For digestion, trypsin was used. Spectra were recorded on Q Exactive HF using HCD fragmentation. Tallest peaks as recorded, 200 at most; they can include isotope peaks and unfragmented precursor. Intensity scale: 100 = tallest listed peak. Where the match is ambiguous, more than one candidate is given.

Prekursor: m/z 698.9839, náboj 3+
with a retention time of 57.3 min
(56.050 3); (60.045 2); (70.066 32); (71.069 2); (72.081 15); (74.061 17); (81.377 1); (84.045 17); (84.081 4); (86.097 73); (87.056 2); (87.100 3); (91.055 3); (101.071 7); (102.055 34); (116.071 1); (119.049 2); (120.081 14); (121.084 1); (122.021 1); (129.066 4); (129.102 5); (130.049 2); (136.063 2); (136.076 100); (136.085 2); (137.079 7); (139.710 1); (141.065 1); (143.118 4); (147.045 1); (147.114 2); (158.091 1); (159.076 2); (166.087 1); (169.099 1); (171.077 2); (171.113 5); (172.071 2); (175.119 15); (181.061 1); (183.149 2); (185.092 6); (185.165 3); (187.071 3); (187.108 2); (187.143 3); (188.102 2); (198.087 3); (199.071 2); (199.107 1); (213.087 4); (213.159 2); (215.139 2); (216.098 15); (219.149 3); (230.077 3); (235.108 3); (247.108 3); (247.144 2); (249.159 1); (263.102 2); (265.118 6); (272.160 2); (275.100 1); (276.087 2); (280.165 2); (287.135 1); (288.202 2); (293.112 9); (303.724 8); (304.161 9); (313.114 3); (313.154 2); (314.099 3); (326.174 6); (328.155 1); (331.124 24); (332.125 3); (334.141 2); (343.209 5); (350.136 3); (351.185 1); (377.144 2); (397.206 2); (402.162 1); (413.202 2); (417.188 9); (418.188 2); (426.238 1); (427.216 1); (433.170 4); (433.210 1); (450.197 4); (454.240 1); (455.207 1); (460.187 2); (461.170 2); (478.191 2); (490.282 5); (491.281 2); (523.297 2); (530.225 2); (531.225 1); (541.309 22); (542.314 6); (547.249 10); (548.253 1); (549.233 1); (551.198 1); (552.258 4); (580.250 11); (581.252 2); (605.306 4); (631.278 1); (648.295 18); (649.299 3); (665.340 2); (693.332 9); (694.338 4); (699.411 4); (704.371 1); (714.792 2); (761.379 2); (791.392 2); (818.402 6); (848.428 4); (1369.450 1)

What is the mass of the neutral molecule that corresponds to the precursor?
2093.930 Da, calculated as (m/z − 1.00728) × 3.

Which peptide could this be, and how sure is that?
[Gln->pyro-Glu]-QAPHYIYEYEGLTNEER 99%

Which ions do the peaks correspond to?
imm P (70.066), imm P iso1 (71.069), imm T (74.061), a1 (84.045), imm L/I (86.097), imm N (87.056), imm L/I iso1 (87.100), imm Q (101.071), imm E (102.055), imm Y (136.076), imm Y iso1 (137.079), int(GL-CO) (143.118), y1-NH3 (158.091), int(EG-CO) (159.076), int(AP) (169.099), int(GL) (171.113), y1 (175.119), int(EG) (187.071), int(LT-CO) (187.143), int(TN-CO) (188.102), int(TN-H2O) (198.087), int(LT) (215.139), int(TN) (216.098), b3-NH3 (263.102), y4-H2O++ (265.118), int(GLT) (272.160), int(YE-H2O) (275.100), y2-NH3 (287.135), int(YE) (293.112), y2 (304.161), int(YEG-H2O) (332.125), int(YEG) (350.136), b4 (417.188), b4 iso1 (418.188), y3 (433.210), y4-NH3 (530.225), y4-NH3 iso1 (531.225), y4 (547.249), y4 iso1 (548.253), a5 (552.258), b5 (580.250), b5 iso1 (581.252), y5-NH3 (631.278), y5 (648.295), y5 iso1 (649.299), a6 (665.340), b6 (693.332), b6 iso1 (694.338), y6 (761.379), y7 (818.402)

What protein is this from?
Glutamate--tRNA ligase (gltX, A0ABM9N0E0), residues 129 to 145.

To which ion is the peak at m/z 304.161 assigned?
m/z 304.161 is due to y2, that is, the last 2 residues (ER), charge 1+.

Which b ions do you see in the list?
b4, b5 and b6.

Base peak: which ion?
For m/z 136.076, the assignment is imm Y: the immonium ion of tyrosine.